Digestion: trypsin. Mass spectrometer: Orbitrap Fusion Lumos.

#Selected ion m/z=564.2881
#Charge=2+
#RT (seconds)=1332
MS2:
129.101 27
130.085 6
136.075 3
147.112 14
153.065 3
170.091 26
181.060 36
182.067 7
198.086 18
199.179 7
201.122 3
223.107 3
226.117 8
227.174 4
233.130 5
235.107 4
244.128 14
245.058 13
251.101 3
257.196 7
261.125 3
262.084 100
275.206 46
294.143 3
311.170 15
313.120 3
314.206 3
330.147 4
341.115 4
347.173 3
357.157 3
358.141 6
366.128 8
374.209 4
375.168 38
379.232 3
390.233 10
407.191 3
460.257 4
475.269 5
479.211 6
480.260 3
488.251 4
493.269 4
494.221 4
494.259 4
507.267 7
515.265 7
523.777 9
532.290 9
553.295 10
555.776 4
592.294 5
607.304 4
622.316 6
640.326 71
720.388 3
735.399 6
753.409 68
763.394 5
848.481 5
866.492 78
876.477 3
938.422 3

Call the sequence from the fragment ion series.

The precursor has m/z 564.2881 and charge 2+, which gives a neutral mass of 1126.562 Da.

y series read C-terminus first; origin at water plus a proton (19.018):
y1 147.112: +128.094 = K
y2 275.206: +128.094 = K
y3 390.233: +115.027 = D
y4 553.295: +163.062 = Y
y5 640.326: +87.031 = S
y6 753.409: +113.083 = L/I
y7 866.492: +113.083 = L/I
What is left from the last y ion to MH+: 261.08 = a gap, perhaps C(+57.02) + T, or M(+15.99) + N

b ions read from the N-terminal end; the starting point is a proton (1.007):
b2 262.084: +261.077 = a gap, perhaps C(+57.02) + T, or M(+15.99) + N
b3 375.168: +113.084 = L/I
b4 488.251: +113.083 = L/I

These singly charged ions give only part of the sequence: {261.077}LLSYDKK. Mass does not tell L from I, so L stands for either.

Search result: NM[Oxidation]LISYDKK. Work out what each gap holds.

261.077 = NM[Oxidation] (calculated 261.078)
Its calculated mass is 1126.569 Da, and the precursor gives 1126.562.

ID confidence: 99%
Annotated peaks:
b2 262.08
y7 866.49
y5 640.33
y6 753.41
y2 275.21
b3 375.17
y1-H2O 129.10
b2-CH4SO 198.09
b3-CH4SO 311.17
internal DK 244.13
y1 147.11
b2-NH3 245.06
y4 553.30
y3 390.23
prec-CH4SO²⁺ 532.29
internal SYD 366.13
y8²⁺ 507.27
internal LI-CO 199.18
y2-H2O 257.20
y5-H2O 622.32
internal ISYD 479.21
y6-H2O 735.40
b3-NH3 358.14
y1-NH3 130.09
y7-H2O 848.48
y8-CH4SO²⁺ 475.27
internal M[Oxidation]L-CO 233.13
a4 460.26
b4 488.25
internal LI 227.17
internal M[Oxidation]LI 374.21
internal SYDK 494.22
prec-NH3²⁺ 555.78
internal YDK 407.19
internal LIS 314.21
internal SY-CO 223.11
a3 347.17
internal IS 201.12
internal M[Oxidation]L 261.13
imm(Y) 136.08
internal SY 251.10
b3-H2O 357.16